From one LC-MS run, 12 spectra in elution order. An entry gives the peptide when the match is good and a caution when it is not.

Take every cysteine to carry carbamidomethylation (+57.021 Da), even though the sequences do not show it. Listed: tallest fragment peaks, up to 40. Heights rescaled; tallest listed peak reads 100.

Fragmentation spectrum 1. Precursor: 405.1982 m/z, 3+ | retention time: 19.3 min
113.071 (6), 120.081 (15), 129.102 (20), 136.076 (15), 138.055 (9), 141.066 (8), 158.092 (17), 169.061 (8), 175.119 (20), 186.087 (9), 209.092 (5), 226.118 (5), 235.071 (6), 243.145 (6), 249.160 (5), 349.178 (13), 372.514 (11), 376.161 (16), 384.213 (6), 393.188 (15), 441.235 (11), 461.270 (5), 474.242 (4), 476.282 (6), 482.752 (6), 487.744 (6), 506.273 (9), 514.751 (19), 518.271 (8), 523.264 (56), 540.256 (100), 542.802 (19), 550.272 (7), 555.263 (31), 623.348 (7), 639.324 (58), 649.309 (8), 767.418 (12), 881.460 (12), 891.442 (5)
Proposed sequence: NAM[+15.9949]NKVFW[+31.9898]R
Conf.: 0.90
Runners-up: none close
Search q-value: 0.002
Order not shown by the fragments: none
Fragment matches:
| m/z | ion |
|---|---|
| 175.119 | y1 |
| 393.188 | y2 |
| 540.256 | y3 |
| 639.324 | y4 |
| 767.418 | y5 |
| 384.213 | y5^2 |
| 881.460 | y6 |
| 441.235 | y6^2 |
| 514.751 | y7^2 |
| 550.272 | y8^2 |
| 186.087 | b2 |
| 376.161 | y2-NH3 |
| 482.752 | y7-CH4SO^2 |
| 518.271 | y8-CH4SO^2 |
| 169.061 | b2-NH3 |
| 158.092 | a2 |
| 243.145 | internal NK |
| 120.081 | Imm-F |

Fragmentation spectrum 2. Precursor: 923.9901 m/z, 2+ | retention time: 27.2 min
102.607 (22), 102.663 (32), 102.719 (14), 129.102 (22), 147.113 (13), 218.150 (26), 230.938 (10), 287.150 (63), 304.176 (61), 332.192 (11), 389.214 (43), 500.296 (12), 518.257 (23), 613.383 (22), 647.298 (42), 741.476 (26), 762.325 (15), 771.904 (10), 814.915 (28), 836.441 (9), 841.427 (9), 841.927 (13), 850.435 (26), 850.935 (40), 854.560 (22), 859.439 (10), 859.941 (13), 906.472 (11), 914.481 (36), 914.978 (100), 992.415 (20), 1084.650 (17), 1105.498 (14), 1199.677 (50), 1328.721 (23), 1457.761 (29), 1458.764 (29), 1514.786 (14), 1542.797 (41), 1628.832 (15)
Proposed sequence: FRPVLKLTEDEEGNAK picked at isotope +1
Conf.: 0.99
Runners-up: none close
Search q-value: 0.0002
Order not shown by the fragments: F1-R2, P3-V4, T8-E9
Fragment matches:
| m/z | ion |
|---|---|
| 147.113 | y1 |
| 218.150 | y2 |
| 332.192 | y3 |
| 389.214 | y4 |
| 518.257 | y5 |
| 647.298 | y6 |
| 762.325 | y7 |
| 992.415 | y9 |
| 1105.498 | y10 |
| 1542.797 | y14 |
| 771.904 | y14^2 |
| 304.176 | b2 |
| 500.296 | b4 |
| 613.383 | b5 |
| 741.476 | b6 |
| 854.560 | b7 |
| 1084.650 | b9 |
| 1199.677 | b10 |
| 1328.721 | b11 |
| 1457.761 | b12 |
| 1514.786 | b13 |
| 1628.832 | b14 |
| 814.915 | b14^2 |
| 850.435 | b15^2 |
| 129.102 | y1-H2O |
| 287.150 | b2-NH3 |
| 841.427 | b15-H2O^2 |
| 841.927 | b15-NH3^2 |
| 914.481 | precursor-H2O^2 |
| 914.978 | precursor-NH3^2 |
| 850.935 | b15^2 isotope |
| 1458.764 | b12 isotope |

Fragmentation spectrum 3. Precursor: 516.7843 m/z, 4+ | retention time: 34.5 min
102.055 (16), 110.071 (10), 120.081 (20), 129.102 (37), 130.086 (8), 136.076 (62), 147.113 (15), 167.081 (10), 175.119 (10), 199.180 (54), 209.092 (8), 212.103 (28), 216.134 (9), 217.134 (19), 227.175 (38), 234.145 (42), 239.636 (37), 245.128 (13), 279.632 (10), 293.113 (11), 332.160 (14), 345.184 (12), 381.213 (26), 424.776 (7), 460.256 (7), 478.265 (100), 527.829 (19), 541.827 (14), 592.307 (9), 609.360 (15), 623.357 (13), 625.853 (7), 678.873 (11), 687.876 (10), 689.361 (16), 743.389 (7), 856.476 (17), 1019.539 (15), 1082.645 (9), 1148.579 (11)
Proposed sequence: ILLKKEEEVYEPNPFSK picked at isotope +1
Conf.: 0.99
Runners-up: none close
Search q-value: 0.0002
Order not shown by the fragments: L3-V9
Fragment matches:
| m/z | ion |
|---|---|
| 147.113 | y1 |
| 234.145 | y2 |
| 381.213 | y3 |
| 478.265 | y4 |
| 239.636 | y4^2 |
| 592.307 | y5 |
| 689.361 | y6 |
| 345.184 | y6^2 |
| 227.175 | b2 |
| 1082.645 | b9 |
| 541.827 | b9^2 |
| 623.357 | b10^2 |
| 687.876 | b11^2 |
| 129.102 | y1-H2O |
| 130.086 | y1-NH3 |
| 216.134 | y2-H2O |
| 460.256 | y4-H2O |
| 678.873 | b11-H2O^2 |
| 199.180 | a2 |
| 212.103 | internal PN |
| 217.134 | internal PF-CO |
| 245.128 | internal PF |
| 293.113 | internal YE |
| 332.160 | internal PFS |
| 102.055 | Imm-E |
| 120.081 | Imm-F |
| 136.076 | Imm-Y |

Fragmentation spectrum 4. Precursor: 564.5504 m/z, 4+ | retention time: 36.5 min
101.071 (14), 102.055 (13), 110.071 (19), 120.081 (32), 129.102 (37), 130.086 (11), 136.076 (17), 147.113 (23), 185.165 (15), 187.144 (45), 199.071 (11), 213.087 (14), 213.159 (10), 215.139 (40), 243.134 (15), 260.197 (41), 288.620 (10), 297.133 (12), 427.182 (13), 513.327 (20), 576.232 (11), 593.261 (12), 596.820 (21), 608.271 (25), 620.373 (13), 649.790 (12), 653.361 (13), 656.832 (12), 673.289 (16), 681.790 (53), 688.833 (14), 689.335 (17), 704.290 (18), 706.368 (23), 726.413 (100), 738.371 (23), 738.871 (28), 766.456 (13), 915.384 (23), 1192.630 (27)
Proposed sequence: IEGEM[+15.9949]QVPDVDIRGPKVDIK picked at isotope +1
Conf.: 0.90
Runners-up: none close
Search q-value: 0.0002
Order not shown by the fragments: I1-E2, G3-M5, P8-D9, V10-D11, I12-D18
Fragment matches:
| m/z | ion |
|---|---|
| 147.113 | y1 |
| 260.197 | y2 |
| 513.327 | y9^2 |
| 620.373 | y11^2 |
| 726.413 | y13^2 |
| 243.134 | b2 |
| 576.232 | b5 |
| 704.290 | b6 |
| 129.102 | y1-H2O |
| 130.086 | y1-NH3 |
| 215.139 | a2 |
| 427.182 | internal PDVD |
| 101.071 | Imm-Q |
| 102.055 | Imm-E |

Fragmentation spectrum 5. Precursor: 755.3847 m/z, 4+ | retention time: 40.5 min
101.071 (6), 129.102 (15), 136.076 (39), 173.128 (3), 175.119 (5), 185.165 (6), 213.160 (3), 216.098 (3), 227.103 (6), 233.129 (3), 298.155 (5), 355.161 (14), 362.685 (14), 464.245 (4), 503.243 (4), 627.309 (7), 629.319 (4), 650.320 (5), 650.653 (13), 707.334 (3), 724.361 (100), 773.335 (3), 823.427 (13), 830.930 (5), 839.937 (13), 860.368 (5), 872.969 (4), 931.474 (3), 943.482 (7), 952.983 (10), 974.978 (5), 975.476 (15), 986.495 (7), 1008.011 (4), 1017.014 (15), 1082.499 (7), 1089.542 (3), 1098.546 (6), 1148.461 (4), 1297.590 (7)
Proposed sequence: KFIW[+3.9949]TNHKFNVTGTPEQYVPYSTTR
Conf.: 0.35
Runners-up: something unlisted, 0.65
Fragment matches:
| m/z | ion |
|---|---|
| 175.119 | y1 |
| 464.245 | y4 |
| 627.309 | y5 |
| 724.361 | y6 |
| 362.685 | y6^2 |
| 823.427 | y7 |
| 986.495 | y8 |
| 931.474 | b7 |
| 839.937 | b14^2 |
| 952.983 | b16^2 |
| 1017.014 | b17^2 |
| 1098.546 | b18^2 |
| 707.334 | y6-NH3 |
| 830.930 | b14-H2O^2 |
| 1008.011 | b17-H2O^2 |
| 1089.542 | b18-H2O^2 |
| 216.098 | internal TN |
| 227.103 | internal PE |
| 355.161 | internal PEQ |
| 101.071 | Imm-Q |
| 136.076 | Imm-Y |

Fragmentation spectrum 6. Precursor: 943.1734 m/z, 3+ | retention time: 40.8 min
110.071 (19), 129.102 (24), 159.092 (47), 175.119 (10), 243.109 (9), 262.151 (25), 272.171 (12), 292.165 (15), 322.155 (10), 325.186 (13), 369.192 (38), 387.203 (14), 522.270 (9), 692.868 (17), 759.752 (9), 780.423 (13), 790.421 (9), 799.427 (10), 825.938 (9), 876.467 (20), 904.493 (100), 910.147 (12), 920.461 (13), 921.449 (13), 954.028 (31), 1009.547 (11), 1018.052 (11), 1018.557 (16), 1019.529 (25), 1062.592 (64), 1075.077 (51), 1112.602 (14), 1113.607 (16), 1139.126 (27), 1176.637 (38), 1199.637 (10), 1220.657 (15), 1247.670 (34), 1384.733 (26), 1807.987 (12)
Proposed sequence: VTWYKNQVPINVHANPGKYIIESR picked at isotope +1
Conf.: 0.99
Runners-up: none close
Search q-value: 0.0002
Order not shown by the fragments: V1-W3, P9-I10, N11-V12, P16-K18, Y19-E22
Fragment matches:
| m/z | ion |
|---|---|
| 175.119 | y1 |
| 262.151 | y2 |
| 780.423 | y6 |
| 1062.592 | y9 |
| 1176.637 | y10 |
| 1247.670 | y11 |
| 1384.733 | y12 |
| 692.868 | y12^2 |
| 799.427 | y14^2 |
| 1807.987 | y16 |
| 904.493 | y16^2 |
| 954.028 | y17^2 |
| 1018.052 | y18^2 |
| 1075.077 | y19^2 |
| 1139.126 | y20^2 |
| 1220.657 | y21^2 |
| 387.203 | b3 |
| 920.461 | b7 |
| 1019.529 | b8 |
| 790.421 | b13^2 |
| 825.938 | b14^2 |
| 1009.547 | y18-NH3^2 |
| 369.192 | b3-H2O |
| 243.109 | internal NQ |
| 292.165 | internal YK |
| 325.186 | internal QVP |
| 110.071 | Imm-H |
| 159.092 | Imm-W |
| 1018.557 | y18^2 isotope |

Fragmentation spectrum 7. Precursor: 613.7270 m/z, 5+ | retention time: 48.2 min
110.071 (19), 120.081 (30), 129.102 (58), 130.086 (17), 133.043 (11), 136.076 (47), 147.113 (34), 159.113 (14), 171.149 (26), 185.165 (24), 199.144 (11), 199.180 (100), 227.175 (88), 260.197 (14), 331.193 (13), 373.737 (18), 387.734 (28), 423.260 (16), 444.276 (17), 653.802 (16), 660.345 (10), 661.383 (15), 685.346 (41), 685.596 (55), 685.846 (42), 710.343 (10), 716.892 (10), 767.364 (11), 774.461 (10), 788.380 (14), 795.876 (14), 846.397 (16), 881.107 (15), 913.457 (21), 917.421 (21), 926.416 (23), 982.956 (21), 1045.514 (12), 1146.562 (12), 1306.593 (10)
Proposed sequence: LLVPGKIQHILCTGNLCTKESYDYLK picked at isotope +1
Conf.: 0.99
Runners-up: none close
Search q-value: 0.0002
Order not shown by the fragments: P4-I10, S21-D23
Fragment matches:
| m/z | ion |
|---|---|
| 147.113 | y1 |
| 260.197 | y2 |
| 423.260 | y3 |
| 788.380 | y6 |
| 917.421 | y7 |
| 1045.514 | y8 |
| 1146.562 | y9 |
| 1306.593 | y10 |
| 653.802 | y10^2 |
| 710.343 | y11^2 |
| 767.364 | y12^2 |
| 795.876 | y13^2 |
| 846.397 | y14^2 |
| 926.416 | y15^2 |
| 982.956 | y16^2 |
| 913.457 | y23^3 |
| 227.175 | b2 |
| 129.102 | y1-H2O |
| 130.086 | y1-NH3 |
| 199.180 | a2 |
| 110.071 | Imm-H |
| 133.043 | Imm-C(cam) |
| 136.076 | Imm-Y |

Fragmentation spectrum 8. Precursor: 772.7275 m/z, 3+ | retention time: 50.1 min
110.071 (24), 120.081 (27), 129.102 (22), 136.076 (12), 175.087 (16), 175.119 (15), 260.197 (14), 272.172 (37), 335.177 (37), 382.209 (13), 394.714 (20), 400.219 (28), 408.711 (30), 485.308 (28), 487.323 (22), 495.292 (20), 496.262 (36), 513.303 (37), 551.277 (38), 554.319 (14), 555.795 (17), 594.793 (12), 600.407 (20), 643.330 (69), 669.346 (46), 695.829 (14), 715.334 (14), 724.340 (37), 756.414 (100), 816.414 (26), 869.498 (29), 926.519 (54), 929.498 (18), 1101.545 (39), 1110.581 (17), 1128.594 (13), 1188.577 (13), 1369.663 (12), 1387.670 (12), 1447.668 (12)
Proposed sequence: IRFHDFLGDSW[+15.9949]GILFSHPR
Conf.: 0.90
Runners-up: none close
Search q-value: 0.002
Order not shown by the fragments: I1-H4, G8-D9, S16-H17
Fragment matches:
| m/z | ion |
|---|---|
| 175.119 | y1 |
| 272.172 | y2 |
| 496.262 | y4 |
| 643.330 | y5 |
| 756.414 | y6 |
| 869.498 | y7 |
| 926.519 | y8 |
| 1128.594 | y9 |
| 1387.670 | y12 |
| 554.319 | b4 |
| 669.346 | b5 |
| 335.177 | b5^2 |
| 816.414 | b6 |
| 408.711 | b6^2 |
| 929.498 | b7 |
| 1101.545 | b9 |
| 551.277 | b9^2 |
| 1188.577 | b10 |
| 594.793 | b10^2 |
| 695.829 | b11^2 |
| 1447.668 | b12 |
| 724.340 | b12^2 |
| 1110.581 | y9-H2O |
| 555.795 | y9-H2O^2 |
| 1369.663 | y12-H2O |
| 715.334 | b12-H2O^2 |
| 110.071 | Imm-H |
| 120.081 | Imm-F |

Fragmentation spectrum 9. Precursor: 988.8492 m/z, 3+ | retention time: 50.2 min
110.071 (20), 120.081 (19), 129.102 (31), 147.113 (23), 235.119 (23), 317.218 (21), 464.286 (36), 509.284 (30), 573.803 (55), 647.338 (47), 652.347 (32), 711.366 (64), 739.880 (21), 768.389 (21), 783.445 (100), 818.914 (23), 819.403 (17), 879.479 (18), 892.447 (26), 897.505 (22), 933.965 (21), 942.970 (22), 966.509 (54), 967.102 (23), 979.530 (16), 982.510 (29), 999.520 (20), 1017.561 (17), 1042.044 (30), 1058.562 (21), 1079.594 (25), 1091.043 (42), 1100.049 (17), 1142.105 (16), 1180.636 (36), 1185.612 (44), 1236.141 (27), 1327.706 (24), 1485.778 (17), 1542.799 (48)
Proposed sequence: AREGKLQPHEFQGGTFTISNLGMFGIK picked at isotope +1
Conf.: 0.99
Runners-up: none close
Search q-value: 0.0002
Order not shown by the fragments: A1-Q7, P8-H9, G22-M23, G25-I26
Fragment matches:
| m/z | ion |
|---|---|
| 147.113 | y1 |
| 317.218 | y3 |
| 464.286 | y4 |
| 652.347 | y6 |
| 879.479 | y8 |
| 966.509 | y9 |
| 1079.594 | y10 |
| 1180.636 | y11 |
| 1327.706 | y12 |
| 1485.778 | y14 |
| 1542.799 | y15 |
| 1091.043 | y20^2 |
| 783.445 | b7 |
| 1017.561 | b9 |
| 509.284 | b9^2 |
| 573.803 | b10^2 |
| 647.338 | b11^2 |
| 711.366 | b12^2 |
| 739.880 | b13^2 |
| 768.389 | b14^2 |
| 818.914 | b15^2 |
| 892.447 | b16^2 |
| 942.970 | b17^2 |
| 999.520 | b18^2 |
| 1100.049 | b20^2 |
| 129.102 | y1-H2O |
| 933.965 | b17-H2O^2 |
| 982.510 | precursor-H2O^3 |
| 235.119 | internal PH |
| 110.071 | Imm-H |
| 120.081 | Imm-F |

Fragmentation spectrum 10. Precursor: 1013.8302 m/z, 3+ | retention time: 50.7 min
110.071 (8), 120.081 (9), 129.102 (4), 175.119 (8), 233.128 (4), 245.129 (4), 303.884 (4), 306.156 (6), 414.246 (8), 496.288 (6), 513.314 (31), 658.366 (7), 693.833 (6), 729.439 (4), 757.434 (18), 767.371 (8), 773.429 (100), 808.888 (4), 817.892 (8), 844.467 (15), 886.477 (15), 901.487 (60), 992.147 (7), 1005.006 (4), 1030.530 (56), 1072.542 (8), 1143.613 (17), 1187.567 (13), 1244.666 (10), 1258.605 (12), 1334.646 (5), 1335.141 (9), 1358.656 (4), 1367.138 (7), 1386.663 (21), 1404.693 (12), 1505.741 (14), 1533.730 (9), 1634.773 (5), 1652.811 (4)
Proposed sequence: VRASPFVEGEDAQFTCTIEGAPYPQIR picked at isotope +1
Conf.: 0.99
Runners-up: none close
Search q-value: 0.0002
Order not shown by the fragments: V1-S4, P5-F6, G9-E10, P22-Y23, P24-I26
Fragment matches:
| m/z | ion |
|---|---|
| 175.119 | y1 |
| 513.314 | y4 |
| 773.429 | y6 |
| 844.467 | y7 |
| 901.487 | y8 |
| 1030.530 | y9 |
| 1143.613 | y10 |
| 1244.666 | y11 |
| 1404.693 | y12 |
| 1505.741 | y13 |
| 1652.811 | y14 |
| 414.246 | b4 |
| 658.366 | b6 |
| 757.434 | b7 |
| 886.477 | b8 |
| 1072.542 | b10 |
| 1187.567 | b11 |
| 1258.605 | b12 |
| 1386.663 | b13 |
| 693.833 | b13^2 |
| 1533.730 | b14 |
| 767.371 | b14^2 |
| 1634.773 | b15 |
| 817.892 | b15^2 |
| 496.288 | y4-NH3 |
| 120.081 | b2-NH3^2 |
| 808.888 | b15-H2O^2 |
| 1367.138 | b25-H2O^2 |
| 729.439 | a7 |
| 245.129 | internal PF |

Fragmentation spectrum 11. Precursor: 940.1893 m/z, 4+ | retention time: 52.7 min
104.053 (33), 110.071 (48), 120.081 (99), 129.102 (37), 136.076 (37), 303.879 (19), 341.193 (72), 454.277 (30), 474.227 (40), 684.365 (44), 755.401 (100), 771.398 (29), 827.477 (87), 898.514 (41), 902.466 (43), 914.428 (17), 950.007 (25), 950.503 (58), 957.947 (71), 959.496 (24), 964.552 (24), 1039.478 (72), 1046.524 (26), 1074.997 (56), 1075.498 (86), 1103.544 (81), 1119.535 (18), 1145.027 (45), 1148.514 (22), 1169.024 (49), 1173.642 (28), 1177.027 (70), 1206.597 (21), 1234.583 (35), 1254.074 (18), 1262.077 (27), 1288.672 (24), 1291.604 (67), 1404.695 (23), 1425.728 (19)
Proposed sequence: RMWPLAFGSGMGLGM[+15.9949]AYSNCQHDFQAPYLLHGK picked at isotope +1
Conf.: 0.99
Runners-up: none close
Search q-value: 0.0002
Order not shown by the fragments: R1-W3, P4-L5, N19-Q21, F24-Q25, P27-L29, H31-K33
Fragment matches:
| m/z | ion |
|---|---|
| 341.193 | y3 |
| 454.277 | y4 |
| 827.477 | y7 |
| 898.514 | y8 |
| 1173.642 | y10 |
| 1288.672 | y11 |
| 1425.728 | y12 |
| 914.428 | y15^2 |
| 957.947 | y16^2 |
| 1039.478 | y17^2 |
| 1074.997 | y18^2 |
| 1148.514 | y19^2 |
| 1177.027 | y20^2 |
| 1262.077 | y22^2 |
| 474.227 | b3 |
| 684.365 | b5 |
| 755.401 | b6 |
| 902.466 | b7 |
| 959.496 | b8 |
| 1046.524 | b9 |
| 1103.544 | b10 |
| 1234.583 | b11 |
| 1291.604 | b12 |
| 1404.695 | b13 |
| 129.102 | y1-H2O |
| 1145.027 | y20-CH4SO^2 |
| 1206.597 | a11 |
| 104.053 | Imm-M |
| 110.071 | Imm-H |
| 120.081 | Imm-F |
| 136.076 | Imm-Y |
| 1075.498 | y18^2 isotope |

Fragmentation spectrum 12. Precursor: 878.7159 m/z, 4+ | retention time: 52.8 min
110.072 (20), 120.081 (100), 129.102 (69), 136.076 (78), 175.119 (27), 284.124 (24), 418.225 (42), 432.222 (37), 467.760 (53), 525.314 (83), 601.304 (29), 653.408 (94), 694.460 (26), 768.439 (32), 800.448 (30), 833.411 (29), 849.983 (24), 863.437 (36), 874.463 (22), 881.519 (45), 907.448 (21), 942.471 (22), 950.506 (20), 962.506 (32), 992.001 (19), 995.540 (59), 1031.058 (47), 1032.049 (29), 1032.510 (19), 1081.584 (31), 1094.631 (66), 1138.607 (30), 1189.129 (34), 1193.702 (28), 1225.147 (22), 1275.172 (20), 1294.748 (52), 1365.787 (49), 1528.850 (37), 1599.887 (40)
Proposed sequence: RSDGGKYVVTATNTAGSFVAYATVNVLDKPGPVR picked at isotope +1
Conf.: 0.99
Runners-up: none close
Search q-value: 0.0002
Order not shown by the fragments: R1-K6, Y7-V8, T10-A11, G16-S17, N25-V26, P30-V33
Fragment matches:
| m/z | ion |
|---|---|
| 175.119 | y1 |
| 525.314 | y5 |
| 653.408 | y6 |
| 768.439 | y7 |
| 881.519 | y8 |
| 1094.631 | y10 |
| 1193.702 | y11 |
| 1294.748 | y12 |
| 1365.787 | y13 |
| 1528.850 | y14 |
| 1599.887 | y15 |
| 800.448 | y15^2 |
| 849.983 | y16^2 |
| 995.540 | y19^2 |
| 1031.058 | y20^2 |
| 1081.584 | y21^2 |
| 1138.607 | y22^2 |
| 1189.129 | y23^2 |
| 1275.172 | y25^2 |
| 601.304 | b6 |
| 863.437 | b8 |
| 432.222 | b8^2 |
| 962.506 | b9 |
| 833.411 | b17^2 |
| 992.001 | b20^2 |
| 120.081 | Imm-F |
| 136.076 | Imm-Y |

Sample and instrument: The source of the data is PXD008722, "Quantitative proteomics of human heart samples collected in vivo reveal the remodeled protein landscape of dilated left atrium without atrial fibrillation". The origin of the sample is Homo sapiens. Recorded for this sample: material: right atrium biopsy; clinical group: mitral valve regurgitation; fraction: 6. Protease for the digest: trypsin. Acquired on Q Exactive with HCD.